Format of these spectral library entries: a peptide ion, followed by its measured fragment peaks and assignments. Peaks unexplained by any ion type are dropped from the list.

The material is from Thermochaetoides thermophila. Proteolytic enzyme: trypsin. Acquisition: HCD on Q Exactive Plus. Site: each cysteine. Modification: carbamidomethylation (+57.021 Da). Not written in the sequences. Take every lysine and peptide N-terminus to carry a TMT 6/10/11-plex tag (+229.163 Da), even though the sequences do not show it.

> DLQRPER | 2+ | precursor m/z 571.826
(112.0866,2) (imm(R-NH3))|(157.1078,3) (y1-H2O+)|(175.1184,30) (y1+)|(230.1694,15) (whole tag)|(345.1958,14) (b1+)|(371.7234,3) (b4++)|(384.1852,2) (y3-NH3+)|(399.7311,17) (y6++)|(401.2129,9) (y3+)|(458.2796,3) (b2+)|
(484.7706,13) (b6++)|(562.8206,51) (p-H2O++)|(563.3148,100) (p-NH3++)|(586.3375,3) (b3+)|(685.3713,2) (y5+)|(725.4120,5) (b4-NH3+)|(742.4366,8) (b4+)|(781.4309,2) (y6-NH3+)|(798.4562,10) (y6+)|(940.5377,6) (a6+)|
(951.5123,3) (b6-NH3+)|(968.5350,21) (b6+)
Posterior probability: 90%

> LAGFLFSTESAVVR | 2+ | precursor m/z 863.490
(120.0805,13) (imm(F))|(158.0921,6) (y1-NH3+)|(175.1186,54) (y1+)|(230.1697,100) (whole tag)|(257.1601,16) (y2-NH3+)|(274.1868,8) (y2+)|(315.2584,46) (a1+)|(343.2532,85) (b1+)|(356.2288,5) (y3-NH3+)|(386.2947,10) (a2+)|
(414.2903,51) (b2+)|(444.2913,6) (y4+)|(471.3117,35) (b3+)|(531.3240,46) (y5+)|(590.3855,23) (a4+)|(618.3804,56) (b4+)|(660.3681,7) (y6+)|(703.4706,7) (a5+)|(731.4644,66) (b5+)|(761.4130,10) (y7+)|
(848.4430,31) (y8+)|(854.4852,28) (p-H2O++)|(878.5320,40) (b6+)|(947.5549,5) (b7-H2O+)|(965.5660,18) (b7+)|(995.5137,48) (y9+)|(1048.6005,8) (b8-H2O+)|(1066.6106,8) (b8+)|(1108.5973,31) (y10+)|(1177.6473,4) (b9-H2O+)|
(1195.6561,16) (b9+)|(1255.6677,16) (y11+)|(1264.6743,4) (b10-H2O+)|(1282.6869,9) (b10+)|(1312.6888,43) (y12+)|(1335.7145,5) (b11-H2O+)|(1353.7224,10) (b11+)|(1383.7252,57) (y13+)|(1452.7960,7) (b12+)
Posterior probability: 99%